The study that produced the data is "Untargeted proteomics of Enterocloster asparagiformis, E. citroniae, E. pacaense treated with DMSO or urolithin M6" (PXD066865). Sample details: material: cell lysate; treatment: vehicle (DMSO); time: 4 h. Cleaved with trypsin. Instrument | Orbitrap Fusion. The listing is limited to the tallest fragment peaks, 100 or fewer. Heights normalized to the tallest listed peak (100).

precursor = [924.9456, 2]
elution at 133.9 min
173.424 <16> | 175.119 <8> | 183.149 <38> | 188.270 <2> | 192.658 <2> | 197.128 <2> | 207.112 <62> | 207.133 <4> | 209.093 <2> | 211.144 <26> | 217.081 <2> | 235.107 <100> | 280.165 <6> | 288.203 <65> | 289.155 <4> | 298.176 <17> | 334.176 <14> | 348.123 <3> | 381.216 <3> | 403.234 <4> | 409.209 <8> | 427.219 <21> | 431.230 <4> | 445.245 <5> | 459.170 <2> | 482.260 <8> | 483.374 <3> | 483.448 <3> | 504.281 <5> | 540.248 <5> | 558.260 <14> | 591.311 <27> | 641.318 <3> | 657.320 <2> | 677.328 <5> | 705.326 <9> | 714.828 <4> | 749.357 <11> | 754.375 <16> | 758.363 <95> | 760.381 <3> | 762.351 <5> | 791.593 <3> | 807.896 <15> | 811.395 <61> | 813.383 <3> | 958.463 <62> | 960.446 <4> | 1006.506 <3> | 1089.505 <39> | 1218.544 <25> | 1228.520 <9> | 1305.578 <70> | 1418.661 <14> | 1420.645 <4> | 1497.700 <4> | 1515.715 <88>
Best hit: AYVPLSEMFGYSTDLR
Confidence: near certain
Theoretical neutral mass: 1847.8764 Da
Neutral mass: 1847.877 Da
Labelled peaks: 175.119 = y1, 183.149 = int(PL-28), 197.128 = int(VP), 207.112 = a2, 211.144 = int(PL), 217.081 = int(SE), 235.107 = b2, 280.165 = int(PLS-18), 288.203 = y2, 298.176 = int(PLS), 334.176 = b3, 348.123 = int(SEM), 403.234 = y3, 427.219 = int(PLSE), 431.230 = b4, 504.281 = y4, 558.260 = int(PLSEM), 591.311 = y5, 705.326 = int(PLSEMF), 749.357 = y13-18^2+, 754.375 = y6, 758.363 = y13^2+, 760.381 = b7, 807.896 = y14^2+, 811.395 = y7, 958.463 = y8, 1089.505 = y9, 1218.544 = y10, 1305.578 = y11, 1418.661 = y12, 1497.700 = y13-18, 1515.715 = y13